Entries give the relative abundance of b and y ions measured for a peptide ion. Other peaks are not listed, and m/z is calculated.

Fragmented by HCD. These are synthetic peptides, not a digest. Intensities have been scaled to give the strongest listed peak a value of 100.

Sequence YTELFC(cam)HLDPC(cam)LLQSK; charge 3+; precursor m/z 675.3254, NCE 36
147.113   18 y1
234.145   55 y2
265.118   30 b2
362.203   33 y3
394.161   12 b3
423.231   9 y7^2
475.287   33 y4
588.372   15 y5
605.816   18 y10^2
685.831   9 y11^2
748.402   12 y6
759.366   9 y12^2
815.908   6 y13^2
845.455   100 y7
880.429   6 y14^2
930.953   3 y15^2
960.482   27 y8
1073.566   18 y9
1210.625   12 y10
1370.656   6 y11

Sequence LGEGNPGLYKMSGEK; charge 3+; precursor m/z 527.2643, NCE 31
147.113   8 y1
171.113   19 b2
300.155   3 b3
333.177   3 y3
420.209   6 y4
421.707   2 y7^2
471.220   2 b5
478.250   1 y8^2
506.760   2 y9^2
551.249   9 y5
555.287   66 y10^2
612.308   8 y11^2
624.308   1 b12^2
640.819   27 y12^2
679.344   7 y6
705.340   28 y13^2
717.340   1 b14^2
733.851   100 y14^2
738.378   1 b8
842.408   13 y7
955.492   4 y8
1012.513   7 y9
1109.566   29 y10
1280.630   1 y12

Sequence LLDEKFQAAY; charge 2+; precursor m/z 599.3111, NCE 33
182.081   100 y1
227.175   43 b2
253.118   34 y2
324.155   4 y3
342.202   15 b3
437.737   4 b7^2
452.214   4 y4
471.245   9 b4
473.256   5 b8^2
727.377   9 y6
746.408   9 b6
856.420   9 y7
874.467   10 b7
945.504   17 b8
971.447   36 y8
1016.541   7 b9
1084.531   7 y9

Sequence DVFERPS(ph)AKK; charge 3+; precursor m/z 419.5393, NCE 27
147.113   60 y1
215.103   38 b2
275.208   11 y2
383.702   7 y6^2
448.223   18 y7^2
513.243   4 y4
521.758   100 y8^2
571.292   3 y9^2
647.315   5 b5

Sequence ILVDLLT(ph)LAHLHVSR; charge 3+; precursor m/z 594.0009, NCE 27
175.119   1 y1
227.175   49 b2
262.151   2 y2
326.244   3 b3
361.219   3 y3
374.714   3 y6^2
410.233   4 y7^2
441.271   6 b4
466.775   5 y8^2
498.278   8 y4
554.355   2 b5
557.282   3 y9^2
585.320   1 b10^2
611.362   4 y5
613.824   7 y10^2
670.366   16 y11^2
727.879   48 y12^2
748.421   9 y6
777.414   100 y13^2
819.458   10 y7
833.956   20 y14^2
932.542   5 y8
1113.557   2 y9

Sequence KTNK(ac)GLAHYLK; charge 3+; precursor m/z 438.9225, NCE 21
147.113   19 y1
257.653   8 b4^2
260.197   7 y2
280.663   16 y4^2
286.164   4 b5^2
316.182   13 y5^2
342.706   3 b6^2
372.724   2 y6^2
401.235   6 y7^2
423.260   16 y3
446.754   24 b8^2
486.287   6 y8^2
514.298   8 b4
528.285   30 b9^2
543.309   17 y9^2
560.319   32 y4
571.320   36 b5
584.827   49 b10^2
593.833   100 y10^2
631.356   41 y5
684.404   16 b6
744.440   7 y6
755.441   10 b7
801.462   13 y7

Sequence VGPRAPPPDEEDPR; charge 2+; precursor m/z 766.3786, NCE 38
175.119   13 y1
272.172   100 y2
410.251   6 b4
481.288   6 b5
645.284   2 y5
887.473   13 b9
954.416   1 y8
1016.516   2 b10
1051.469   3 y9
1145.559   2 b11
1260.585   36 b12

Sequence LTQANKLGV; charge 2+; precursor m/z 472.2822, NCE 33
118.086   30 y1
175.108   50 y2
215.139   67 b2
288.192   11 y3
343.198   8 b3
365.216   11 y7^2
413.743   3 b8^2
414.235   8 b4
415.740   17 y8^2
416.287   30 y4
528.278   3 b5
530.330   40 y5
601.367   100 y6
656.373   21 b6
729.425   39 y7
769.457   9 b7
826.478   6 b8
830.473   24 y8

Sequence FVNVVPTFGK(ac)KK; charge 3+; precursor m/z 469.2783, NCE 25
147.113   2 y1
247.144   21 b2
325.205   1 y5^2
361.187   6 b3
424.255   31 y7^2
460.255   6 b4
473.790   32 y8^2
502.335   4 y4
523.324   8 y9^2
580.345   100 y10^2
629.880   17 y11^2
649.403   4 y5
750.451   3 y6
847.504   73 y7
946.572   11 y8

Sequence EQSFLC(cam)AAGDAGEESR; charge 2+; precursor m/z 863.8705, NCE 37
175.119   22 y1
258.108   22 b2
262.151   38 y2
345.140   14 b3
391.194   14 y3
446.194   12 y9^2
520.236   4 y4
577.258   12 y5
648.295   100 y6
763.322   9 y7
820.343   36 y8
891.380   44 y9
962.417   44 y10
1122.448   73 y11
1235.532   35 y12
1382.600   12 y13
1469.633   13 y14

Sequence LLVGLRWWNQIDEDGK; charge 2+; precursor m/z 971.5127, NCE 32
147.113   28 y1
204.134   100 y2
227.175   43 b2
319.161   49 y3
326.244   5 b3
383.265   5 b4
448.204   46 y4
563.231   59 y5
633.859   8 b10^2
652.450   22 b6
676.315   18 y6
804.373   7 y7
808.894   11 y13^2
838.530   8 b7
858.429   17 y14^2
914.971   5 y15^2
918.416   17 y8
1024.609   23 b8
1104.496   7 y9
1138.652   28 b9
1266.711   36 b10
1290.575   8 y10
1379.795   26 b11
1494.822   51 b12
1616.782   12 y13
1623.864   17 b13
1738.891   35 b14